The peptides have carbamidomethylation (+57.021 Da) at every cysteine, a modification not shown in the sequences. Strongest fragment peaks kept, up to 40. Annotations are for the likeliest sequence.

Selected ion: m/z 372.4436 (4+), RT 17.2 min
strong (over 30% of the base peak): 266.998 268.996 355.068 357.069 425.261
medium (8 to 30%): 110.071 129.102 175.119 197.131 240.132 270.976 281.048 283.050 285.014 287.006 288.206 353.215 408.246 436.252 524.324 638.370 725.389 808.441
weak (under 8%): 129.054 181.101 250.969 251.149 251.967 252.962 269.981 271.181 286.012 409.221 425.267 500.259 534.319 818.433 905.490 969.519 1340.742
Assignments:
175.12,y1
288.21,y2
425.26,y3
524.32,y4
638.37,y5
271.18,y2-17
808.44,y7-64
905.49,y8-64
353.22,b3-18
500.26,b4-18
110.07,immonium H
Candidates:
- ELKM[Oxidation]PM[Oxidation]SNVHLR (prob. 90%)
Modified residues: oxidation on M4 and oxidation on M6
Chemical formula: C62H107N19O19S2
Calculated monoisotopic mass: 1485.7432 Da
Error: +1.4 ppm
Explained intensity: 25%
Bond coverage: 5 of 11
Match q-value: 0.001
Source protein: Aldehyde oxidase 1 (AOX1, P80456)
Location: 1058-1069
Neutral mass: 1485.745 Da

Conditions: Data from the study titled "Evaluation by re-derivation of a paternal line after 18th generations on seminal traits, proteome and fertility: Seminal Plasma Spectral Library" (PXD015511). This one is from Oryctolagus cuniculus. Pooled seminal plasma was resolved by 1D SDS-PAGE into 5 slices, in-gel trypsin digested, and analysed by nano-LC (C18, 30 min gradient) on a TripleTOF 5600 in data-dependent acquisition for a spectral library. The sample was digested using trypsin. Tandem mass spectra were obtained on TripleTOF 5600.